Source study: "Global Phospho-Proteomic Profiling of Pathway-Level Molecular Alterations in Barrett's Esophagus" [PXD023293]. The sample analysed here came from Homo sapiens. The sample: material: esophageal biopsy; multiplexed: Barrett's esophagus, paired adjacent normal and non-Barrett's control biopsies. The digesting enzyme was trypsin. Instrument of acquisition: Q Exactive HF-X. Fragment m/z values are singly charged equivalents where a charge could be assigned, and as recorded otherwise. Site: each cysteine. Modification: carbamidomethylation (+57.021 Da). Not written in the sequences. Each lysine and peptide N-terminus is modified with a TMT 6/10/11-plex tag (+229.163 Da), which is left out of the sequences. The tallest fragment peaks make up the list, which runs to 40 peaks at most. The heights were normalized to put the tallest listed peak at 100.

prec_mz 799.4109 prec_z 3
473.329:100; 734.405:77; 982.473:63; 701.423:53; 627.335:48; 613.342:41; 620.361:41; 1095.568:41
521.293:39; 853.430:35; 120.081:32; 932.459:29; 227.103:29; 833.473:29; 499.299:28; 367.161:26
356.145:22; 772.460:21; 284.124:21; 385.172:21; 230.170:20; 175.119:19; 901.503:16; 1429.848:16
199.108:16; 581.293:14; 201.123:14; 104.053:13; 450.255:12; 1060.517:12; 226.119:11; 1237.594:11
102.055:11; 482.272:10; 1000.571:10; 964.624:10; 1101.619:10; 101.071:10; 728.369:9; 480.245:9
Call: GYAVNVFDIQQGFDNPQVR
Match probability: 0.99
Elemental formula: C105[13C]4H163N28[15N]O32 | Theoretical neutral mass: 2395.2123 Da | Mass error: -0.6 ppm | Matched intensity: 44% | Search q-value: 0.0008 | Organism: Homo sapiens | Observed mass: 2395.211 Da
Explained peaks:
473.329:100 [n/a]; 734.405:77 [b5]; 982.473:63 [n/a]; 701.423:53 [n/a]; 627.335:48 [n/a]; 613.342:41 [y5]; 620.361:41 [b4]; 1095.568:41 [b8]
521.293:39 [b3]; 853.430:35 [n/a]; 120.081:32 [imm F]; 932.459:29 [y8]; 227.103:29 [n/a]; 833.473:29 [b6]; 499.299:28 [y4]; 367.161:26 [n/a]
356.145:22 [n/a]; 772.460:21 [n/a]; 284.124:21 [n/a]; 385.172:21 [n/a]; 230.170:20 [whole tag]; 175.119:19 [y1]; 901.503:16 [n/a]; 1429.848:16 [n/a]
199.108:16 [n/a]; 581.293:14 [n/a]; 201.123:14 [n/a]; 104.053:13 [n/a]; 450.255:12 [b2]; 1060.517:12 [y9]; 226.119:11 [int. PQ]; 1237.594:11 [n/a]
102.055:11 [n/a]; 482.272:10 [y4-NH3]; 1000.571:10 [n/a]; 964.624:10 [n/a]; 1101.619:10 [n/a]; 101.071:10 [imm Q]; 728.369:9 [y6]; 480.245:9 [n/a]